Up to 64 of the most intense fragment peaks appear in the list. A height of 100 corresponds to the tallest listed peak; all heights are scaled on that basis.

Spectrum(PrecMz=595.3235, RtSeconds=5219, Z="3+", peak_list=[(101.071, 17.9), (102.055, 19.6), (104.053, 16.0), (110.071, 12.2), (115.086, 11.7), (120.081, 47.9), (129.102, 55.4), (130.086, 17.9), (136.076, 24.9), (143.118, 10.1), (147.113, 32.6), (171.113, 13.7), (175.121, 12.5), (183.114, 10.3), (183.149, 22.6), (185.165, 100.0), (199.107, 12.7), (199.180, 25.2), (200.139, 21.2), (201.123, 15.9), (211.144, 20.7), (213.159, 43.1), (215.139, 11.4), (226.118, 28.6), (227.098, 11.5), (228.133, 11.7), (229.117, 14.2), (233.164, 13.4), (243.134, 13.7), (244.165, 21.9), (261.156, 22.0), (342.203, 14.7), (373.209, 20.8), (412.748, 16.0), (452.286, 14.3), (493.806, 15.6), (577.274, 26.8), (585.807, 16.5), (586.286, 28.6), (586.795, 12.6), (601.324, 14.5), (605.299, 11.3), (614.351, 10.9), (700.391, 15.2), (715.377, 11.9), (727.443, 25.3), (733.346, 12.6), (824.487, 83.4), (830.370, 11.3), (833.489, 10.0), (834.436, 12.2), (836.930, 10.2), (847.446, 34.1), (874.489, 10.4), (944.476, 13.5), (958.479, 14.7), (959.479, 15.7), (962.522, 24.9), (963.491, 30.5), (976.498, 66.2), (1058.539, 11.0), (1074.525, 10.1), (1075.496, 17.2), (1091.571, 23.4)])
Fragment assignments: 147.113 -> y1 +K, 373.209 -> y3 +PE, 614.351 -> y5 +LQ, 727.443 -> y6 +L, 824.487 -> y7 +P, 412.748 -> y7(2+), 605.299 -> b5, 733.346 -> b6 +Q, 129.102 -> y1-H2O, 130.086 -> y1-NH3, 830.370 -> b7-NH3, 101.071 -> a1, 452.286 -> int PLLQ, 102.055 -> immonium E, 136.076 -> immonium Y
First choice: QYALEQNLPLLQPEK
Assignment confidence: high
Close rivals: -
Theoretical neutral mass: 1782.9516 Da; Mass error: -1.6 ppm; Share of listed intensity explained: 27%; Bond coverage: 7 of 14; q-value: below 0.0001; Neutral mass: 1782.949 Da

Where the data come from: The digesting enzyme was trypsin. Instrument = Orbitrap Exploris 480; fragmentation = HCD.